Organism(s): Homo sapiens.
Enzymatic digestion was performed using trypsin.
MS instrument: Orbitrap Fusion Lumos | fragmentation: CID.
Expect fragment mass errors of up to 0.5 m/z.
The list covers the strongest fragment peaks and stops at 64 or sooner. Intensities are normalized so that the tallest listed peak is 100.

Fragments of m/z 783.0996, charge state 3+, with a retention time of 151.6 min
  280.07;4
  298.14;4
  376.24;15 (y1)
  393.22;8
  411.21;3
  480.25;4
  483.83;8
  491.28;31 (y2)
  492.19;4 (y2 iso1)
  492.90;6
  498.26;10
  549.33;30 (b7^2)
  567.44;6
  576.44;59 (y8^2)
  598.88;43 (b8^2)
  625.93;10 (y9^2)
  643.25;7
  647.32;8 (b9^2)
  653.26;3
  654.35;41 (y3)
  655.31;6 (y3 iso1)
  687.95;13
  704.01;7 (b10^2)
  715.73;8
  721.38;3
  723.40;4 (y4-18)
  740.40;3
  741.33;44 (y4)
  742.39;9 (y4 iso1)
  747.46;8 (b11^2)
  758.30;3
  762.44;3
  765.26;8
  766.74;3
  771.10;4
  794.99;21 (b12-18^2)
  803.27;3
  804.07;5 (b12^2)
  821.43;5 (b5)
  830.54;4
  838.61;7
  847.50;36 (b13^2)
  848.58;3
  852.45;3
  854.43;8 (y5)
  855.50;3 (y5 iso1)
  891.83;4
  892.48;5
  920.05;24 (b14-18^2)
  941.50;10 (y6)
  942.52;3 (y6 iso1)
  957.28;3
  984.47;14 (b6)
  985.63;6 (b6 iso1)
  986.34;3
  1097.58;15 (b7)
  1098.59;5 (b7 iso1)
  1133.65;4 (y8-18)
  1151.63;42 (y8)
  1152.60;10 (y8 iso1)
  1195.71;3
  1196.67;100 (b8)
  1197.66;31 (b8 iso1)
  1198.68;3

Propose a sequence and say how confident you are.
(tmt)-EVFDTYLVPISISYDK(tmt)
Probability correct: 0.99

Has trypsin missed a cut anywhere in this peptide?
None present.

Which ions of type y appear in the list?
y1, y2, y3, y4, y5, y6, y8 and y9.

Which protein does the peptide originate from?
Dihydroxyacetone phosphate acyltransferase (GNPAT, O15228), residues 271 to 286.

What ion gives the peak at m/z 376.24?
The peak at m/z 376.24 is the ion y1, which here means the last residue (K), charge 1+.